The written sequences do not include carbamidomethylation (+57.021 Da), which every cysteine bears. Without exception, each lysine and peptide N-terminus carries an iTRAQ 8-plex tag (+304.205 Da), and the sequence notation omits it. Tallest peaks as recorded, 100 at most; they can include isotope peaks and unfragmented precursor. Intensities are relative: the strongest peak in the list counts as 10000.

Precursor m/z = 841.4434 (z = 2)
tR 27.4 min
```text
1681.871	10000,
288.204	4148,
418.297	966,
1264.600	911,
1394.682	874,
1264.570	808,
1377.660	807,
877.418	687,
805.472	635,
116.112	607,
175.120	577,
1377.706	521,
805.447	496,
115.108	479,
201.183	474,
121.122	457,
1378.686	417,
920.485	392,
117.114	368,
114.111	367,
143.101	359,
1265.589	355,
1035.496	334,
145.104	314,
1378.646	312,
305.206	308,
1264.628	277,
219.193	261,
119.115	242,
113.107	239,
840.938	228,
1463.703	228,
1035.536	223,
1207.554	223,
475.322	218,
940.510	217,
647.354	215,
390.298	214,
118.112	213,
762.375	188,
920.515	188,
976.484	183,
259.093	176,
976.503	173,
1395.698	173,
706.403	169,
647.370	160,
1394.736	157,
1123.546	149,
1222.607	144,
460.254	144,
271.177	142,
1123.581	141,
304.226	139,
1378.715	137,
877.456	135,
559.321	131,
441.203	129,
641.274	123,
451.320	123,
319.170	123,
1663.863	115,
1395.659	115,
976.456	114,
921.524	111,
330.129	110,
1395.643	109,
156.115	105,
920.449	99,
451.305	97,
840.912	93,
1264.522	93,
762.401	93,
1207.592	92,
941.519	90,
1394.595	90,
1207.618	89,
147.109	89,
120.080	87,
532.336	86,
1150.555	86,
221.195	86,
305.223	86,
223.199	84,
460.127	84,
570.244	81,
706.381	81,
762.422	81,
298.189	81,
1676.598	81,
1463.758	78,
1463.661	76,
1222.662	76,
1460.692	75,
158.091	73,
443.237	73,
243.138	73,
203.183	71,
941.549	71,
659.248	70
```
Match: IGGDDDVFVGDIR (confidence 0.99)
Modified residues: only the fixed ones
Molecular formula: C66[13C]7H116N19[15N]O25
Calculated monoisotopic mass: 1680.8626 Da
Protein: NAD(P)-binding domain-containing protein (Ahy_B02g060727, A0A445AJ72)
Residues: 48-60
Observed mass: 1680.872 Da
Stretches of unproven order: G10-D11
Fragment annotation:
113.11: reporter
114.11: reporter
115.11: reporter
116.11: reporter
117.11: reporter
118.11: reporter
119.12: reporter
121.12: reporter
158.09: y1-NH3
175.12: y1
271.18: y2-NH3
288.20: y2
330.13: internal DDV
390.30: a1
418.30: b1
460.25: y4
475.32: b2
532.34: b3
559.32: y5
647.37: b4
706.38: y6
762.40: b5
805.45: y7
877.42: b6
920.49: y8
976.48: b7
1035.50: y9
1123.55: b8
1150.56: y10
1207.55: y11
1222.61: b9
1264.57: y12
1394.68: b11
1681.87: precursor

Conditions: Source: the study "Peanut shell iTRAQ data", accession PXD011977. Sample: Arachis hypogaea. The sample: run type: fraction series; material: shell; extract: high-pH reversed-phase peptide fraction; itraq channels: mixed treatment conditions. Proteins were digested with trypsin. Recorded on TripleTOF 5600.